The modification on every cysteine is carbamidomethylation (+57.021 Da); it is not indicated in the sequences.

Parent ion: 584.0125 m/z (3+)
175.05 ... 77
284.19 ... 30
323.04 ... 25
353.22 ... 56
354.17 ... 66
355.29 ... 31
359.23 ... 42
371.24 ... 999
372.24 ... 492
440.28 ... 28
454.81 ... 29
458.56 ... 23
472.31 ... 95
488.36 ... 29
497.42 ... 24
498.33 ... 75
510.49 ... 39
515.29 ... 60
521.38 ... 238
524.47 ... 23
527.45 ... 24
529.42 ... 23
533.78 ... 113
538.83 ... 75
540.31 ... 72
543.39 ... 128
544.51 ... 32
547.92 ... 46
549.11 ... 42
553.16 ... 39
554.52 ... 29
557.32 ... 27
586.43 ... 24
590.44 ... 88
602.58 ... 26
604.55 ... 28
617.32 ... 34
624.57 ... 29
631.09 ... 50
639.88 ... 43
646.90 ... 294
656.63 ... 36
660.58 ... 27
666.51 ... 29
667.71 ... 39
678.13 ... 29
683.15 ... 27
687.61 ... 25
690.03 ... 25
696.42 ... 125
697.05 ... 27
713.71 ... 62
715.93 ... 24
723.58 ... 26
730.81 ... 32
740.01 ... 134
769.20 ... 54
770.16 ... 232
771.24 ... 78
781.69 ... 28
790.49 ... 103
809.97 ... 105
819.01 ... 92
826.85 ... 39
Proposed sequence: LGTSVLIASHDLALIAR
How sure: confident
Mods: none; Monoisotopic mass: 1749.0149 Da; Backbone bonds with an ion: 9 of 16; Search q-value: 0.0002; Residues whose order the peaks leave open: S4-V5, A8-L12, L14-A16
Assigned peaks: y1 (175.05), y4 (472.31), y15-18^3+ (521.38), y10^2+ (533.78), y5 (543.39), y5 13C (544.51), y11^2+ (590.44), y12^2+ (646.90), y13^2+ or b14^2+ (696.42), y14^2+ (740.01), y15^2+ (790.49), y16-18^2+ (809.97), y16^2+ (819.01)

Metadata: Digestion: trypsin. MS2 resolution: low (0.5 m/z tolerance).